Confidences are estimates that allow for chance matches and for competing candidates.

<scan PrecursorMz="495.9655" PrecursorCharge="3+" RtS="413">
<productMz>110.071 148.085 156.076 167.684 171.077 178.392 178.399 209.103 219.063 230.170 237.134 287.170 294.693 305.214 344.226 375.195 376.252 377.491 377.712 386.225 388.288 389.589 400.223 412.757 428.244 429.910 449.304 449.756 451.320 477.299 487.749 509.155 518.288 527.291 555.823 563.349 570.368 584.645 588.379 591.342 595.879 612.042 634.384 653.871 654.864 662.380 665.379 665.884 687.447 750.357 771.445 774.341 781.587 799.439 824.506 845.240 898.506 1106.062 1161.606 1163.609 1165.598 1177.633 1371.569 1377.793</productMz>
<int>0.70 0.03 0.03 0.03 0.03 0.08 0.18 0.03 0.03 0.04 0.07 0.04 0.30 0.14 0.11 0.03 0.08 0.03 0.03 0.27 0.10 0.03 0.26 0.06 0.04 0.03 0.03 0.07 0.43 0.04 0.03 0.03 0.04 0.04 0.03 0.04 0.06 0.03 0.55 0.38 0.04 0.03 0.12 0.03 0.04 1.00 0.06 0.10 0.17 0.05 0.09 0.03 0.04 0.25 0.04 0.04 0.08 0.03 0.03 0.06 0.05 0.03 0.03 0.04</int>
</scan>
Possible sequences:
1. [+304.2071]-ATNAHVHK[+304.2071] (99%)
Modifications: a TMTpro tag on the N-terminus and a TMTpro tag on K8
Formula: C53[13C]14H110N16[15N]4O17
Error: +2.5 ppm
Cleavages seen: 7 of 7
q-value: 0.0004
Organism: Saccharomyces cerevisiae
Fragment annotation: 110.071 is H immonium, 209.103 is internal AH, 237.134 is internal HV, 294.693 is y2^2+, 305.214 is intact tag, 344.226 is y3^2+, 376.252 is b1, 400.223 is b5^2+, 412.757 is y4^2+, 449.304 is a2, 449.756 is b6^2+, 451.320 is y1, 477.299 is b2, 518.288 is b7^2+, 555.823 is y7^2+, 563.349 is a3, 570.368 is y2-18, 588.379 is y2, 591.342 is b3, 634.384 is a4, 662.380 is b4, 687.447 is y3, 771.445 is a5, 799.439 is b5, 824.506 is y4, 898.506 is b6

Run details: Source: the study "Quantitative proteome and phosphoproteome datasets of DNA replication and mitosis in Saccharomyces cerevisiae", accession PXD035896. Organism: Saccharomyces cerevisiae. The digest was prepared with trypsin. The fragments were produced by HCD.